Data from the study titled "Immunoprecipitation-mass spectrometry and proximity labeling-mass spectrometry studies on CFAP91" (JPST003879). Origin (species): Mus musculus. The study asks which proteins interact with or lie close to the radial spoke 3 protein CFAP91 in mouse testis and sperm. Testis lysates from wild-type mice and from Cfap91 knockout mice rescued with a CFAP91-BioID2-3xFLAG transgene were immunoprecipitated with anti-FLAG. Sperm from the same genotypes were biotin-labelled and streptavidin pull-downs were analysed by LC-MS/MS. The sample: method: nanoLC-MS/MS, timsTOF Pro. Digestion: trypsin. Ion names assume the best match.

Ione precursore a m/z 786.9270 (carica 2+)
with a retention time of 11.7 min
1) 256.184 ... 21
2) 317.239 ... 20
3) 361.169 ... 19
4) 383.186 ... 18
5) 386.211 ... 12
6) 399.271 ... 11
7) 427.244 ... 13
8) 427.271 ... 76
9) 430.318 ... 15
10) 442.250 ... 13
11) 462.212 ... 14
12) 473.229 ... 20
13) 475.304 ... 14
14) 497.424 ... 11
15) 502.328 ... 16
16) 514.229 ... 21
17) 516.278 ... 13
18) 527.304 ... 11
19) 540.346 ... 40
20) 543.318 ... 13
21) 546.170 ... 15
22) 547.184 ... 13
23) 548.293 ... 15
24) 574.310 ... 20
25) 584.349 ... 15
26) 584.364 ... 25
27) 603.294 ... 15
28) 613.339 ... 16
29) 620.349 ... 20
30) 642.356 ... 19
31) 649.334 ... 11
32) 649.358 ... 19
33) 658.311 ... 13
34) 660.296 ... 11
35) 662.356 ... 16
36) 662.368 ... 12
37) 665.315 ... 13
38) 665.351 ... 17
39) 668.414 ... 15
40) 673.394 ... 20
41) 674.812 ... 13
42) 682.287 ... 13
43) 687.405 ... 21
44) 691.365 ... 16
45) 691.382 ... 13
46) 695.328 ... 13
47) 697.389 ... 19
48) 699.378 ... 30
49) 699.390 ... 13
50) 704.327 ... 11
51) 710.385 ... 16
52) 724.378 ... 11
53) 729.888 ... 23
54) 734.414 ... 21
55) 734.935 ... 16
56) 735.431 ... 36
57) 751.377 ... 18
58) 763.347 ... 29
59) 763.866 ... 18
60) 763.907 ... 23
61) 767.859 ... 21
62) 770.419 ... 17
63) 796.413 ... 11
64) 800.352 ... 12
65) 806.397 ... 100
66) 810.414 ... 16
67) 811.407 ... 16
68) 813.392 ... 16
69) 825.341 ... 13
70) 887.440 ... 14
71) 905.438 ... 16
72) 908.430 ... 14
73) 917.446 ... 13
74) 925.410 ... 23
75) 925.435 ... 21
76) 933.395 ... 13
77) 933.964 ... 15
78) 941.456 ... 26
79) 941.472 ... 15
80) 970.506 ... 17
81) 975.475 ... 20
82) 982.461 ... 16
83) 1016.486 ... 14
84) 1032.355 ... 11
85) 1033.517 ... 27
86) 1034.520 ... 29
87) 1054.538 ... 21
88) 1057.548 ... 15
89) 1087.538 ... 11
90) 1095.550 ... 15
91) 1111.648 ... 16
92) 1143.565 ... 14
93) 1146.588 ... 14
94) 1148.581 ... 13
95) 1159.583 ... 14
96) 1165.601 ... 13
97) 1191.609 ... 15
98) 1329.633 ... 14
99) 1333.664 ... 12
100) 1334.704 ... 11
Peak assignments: 691.365 y6, 806.397 y7, 1033.517 y9, 1146.588 y10, 540.346 b5, 887.440 y8-H2O, 1016.486 y9-NH3, 1034.520 y9+i
Proposed peptide: AEILLQVDESQSIK
ID confidence: fairly high, 90%
Mods: none
Monoisotopic mass: 1571.8407 Da
Error: -0.8 ppm
Explained intensity: 14%
Cleavages seen: 4 of 13
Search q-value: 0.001
Protein's organism: Mus musculus